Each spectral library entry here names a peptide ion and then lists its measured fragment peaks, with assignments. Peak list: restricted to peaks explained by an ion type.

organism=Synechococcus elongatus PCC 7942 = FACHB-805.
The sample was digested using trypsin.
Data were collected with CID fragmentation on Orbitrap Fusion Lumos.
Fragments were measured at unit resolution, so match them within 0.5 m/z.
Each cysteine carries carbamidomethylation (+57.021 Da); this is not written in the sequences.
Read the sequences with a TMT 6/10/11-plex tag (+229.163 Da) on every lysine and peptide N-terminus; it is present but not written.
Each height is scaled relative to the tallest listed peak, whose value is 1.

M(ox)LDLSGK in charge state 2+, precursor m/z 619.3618
587.57 [1.00] (b(3)-H2O)
588.49 [0.11] (b(3)-H2O+i)
633.50 [0.06] (y(4))
605.44 [0.03] (b(3))
376.35 [0.02] (y(1))
610.51 [0.02] (parent-H2O²⁺)
359.31 [0.02] (y(1)-NH3)
634.54 [0.02] (y(4)+i)
606.45 [0.01] (b(3)+i)
520.44 [0.01] (y(3))
Certainty: 90%